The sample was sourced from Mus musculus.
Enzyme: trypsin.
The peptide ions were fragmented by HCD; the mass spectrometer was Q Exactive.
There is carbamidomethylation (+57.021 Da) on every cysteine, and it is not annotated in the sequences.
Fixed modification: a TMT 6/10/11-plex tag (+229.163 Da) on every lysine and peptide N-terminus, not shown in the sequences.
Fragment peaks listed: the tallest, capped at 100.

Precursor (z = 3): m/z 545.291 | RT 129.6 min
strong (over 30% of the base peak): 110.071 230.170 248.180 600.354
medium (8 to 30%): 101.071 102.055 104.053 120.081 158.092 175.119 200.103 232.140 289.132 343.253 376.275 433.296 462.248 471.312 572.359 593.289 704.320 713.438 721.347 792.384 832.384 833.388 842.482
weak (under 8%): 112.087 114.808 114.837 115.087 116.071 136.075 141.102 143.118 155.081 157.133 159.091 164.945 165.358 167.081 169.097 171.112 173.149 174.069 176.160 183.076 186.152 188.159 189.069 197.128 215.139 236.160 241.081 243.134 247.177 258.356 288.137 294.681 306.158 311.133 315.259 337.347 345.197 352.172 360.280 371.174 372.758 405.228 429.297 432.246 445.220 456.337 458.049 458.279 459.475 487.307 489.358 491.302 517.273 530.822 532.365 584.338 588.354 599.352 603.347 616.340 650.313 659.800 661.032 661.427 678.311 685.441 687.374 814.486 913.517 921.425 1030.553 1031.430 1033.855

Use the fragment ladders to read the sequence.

Precursor neutral mass is 1632.851 Da (m/z 545.291, charge state 3+).

We read the y series from the C-terminus, starting from water plus a proton (19.018):
y1 175.119: +156.101 = R
y2 306.158: +131.039 = M
y3 405.228: +99.070 = V
y4 462.248: +57.020 = G
y5 593.289: +131.041 = M
y6 721.347: +128.058 = Q
y7 792.384: +71.037 = A
y8 921.425: +129.041 = E
Spacing between the final y ion and MH+: 712.43 = a gap, left open

b ladder, starting at 1.007 for a proton, read from the N-terminus:
b1 343.253: +342.246 = L/I with the terminal +229.16
b2 471.312: +128.059 = Q
b3 600.354: +129.042 = E
b4 713.438: +113.084 = L/I
b5 842.482: +129.044 = E
b6 913.517: +71.035 = A

The matching peptide is IQELEAQMGVMR; 1632.853 Da is its calculated mass. These steps cannot tell L from I.

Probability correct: 0.99
What each peak is: 600.354 [b3+] | 230.170 [whole tag] | 175.119 [y1+] | 462.248 [y4+] | 593.289 [y5+] | 471.312 [b2+] | 343.253 [b1+] | 713.438 [b4+] | 102.055 [imm(E)] | 842.482 [b5+] | 792.384 [y7+] | 572.359 [a3+] | 289.132 [y2-NH3+] | 104.053 [imm(M)] | 101.071 [imm(Q)] | 158.092 [y1-NH3+] | 704.320 [y6-NH3+] | 721.347 [y6+] | 315.259 [a1+] | 306.158 [y2+] | 921.425 [y8+] | 913.517 [b6+] | 288.137 [internal MGV] | 112.087 [imm(R-NH3)] | 814.486 [a5+] | 405.228 [y3+] | 685.441 [a4+] | 445.220 [y4-NH3+]